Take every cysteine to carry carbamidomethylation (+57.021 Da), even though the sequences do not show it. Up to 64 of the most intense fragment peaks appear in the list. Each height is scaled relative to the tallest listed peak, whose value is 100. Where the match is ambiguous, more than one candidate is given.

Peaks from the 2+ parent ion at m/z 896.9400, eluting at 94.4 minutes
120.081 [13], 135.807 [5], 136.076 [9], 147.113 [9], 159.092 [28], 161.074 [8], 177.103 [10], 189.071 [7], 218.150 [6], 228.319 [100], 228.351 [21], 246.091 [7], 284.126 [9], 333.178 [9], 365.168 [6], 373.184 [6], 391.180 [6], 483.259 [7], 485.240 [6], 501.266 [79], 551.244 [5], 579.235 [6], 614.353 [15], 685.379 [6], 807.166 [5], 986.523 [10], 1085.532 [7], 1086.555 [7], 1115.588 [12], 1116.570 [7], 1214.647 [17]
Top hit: GMGFWVESWVIPADAK
Chance of being right: 0.99
PTMs: none; Elemental formula: C85H121N19O22S; Calculated mass: 1791.8654 Da; Error: +0.0 ppm; Share of listed intensity explained: 57%; Source protein: Putrescine-binding periplasmic protein (potF_2, A0AAX2J4J5); Protein's organism: Kingella kingae
Interpreted peaks: y1 = 147.113; y2 = 218.150; y3 = 333.178; y5 = 501.266; y6 = 614.353; y9 = 986.523; y10 = 1115.588; y11 = 1214.647; b2 = 189.071; b3 = 246.091; b5 = 579.235; y5-H2O = 483.259; a2 = 161.074; a5 = 551.244; internal PAD = 284.126; internal GFW = 391.180; F immonium = 120.081; W immonium = 159.092

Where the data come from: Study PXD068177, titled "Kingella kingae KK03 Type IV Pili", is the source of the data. Species sampled: Kingella kingae PYKK081. Experimental condition: strain: KK03; genotype: wild type; material: purified type IV pili; medium: chocolate agar. Proteins were cut into peptides with trypsin. Acquisition was done on Orbitrap Exploris 480.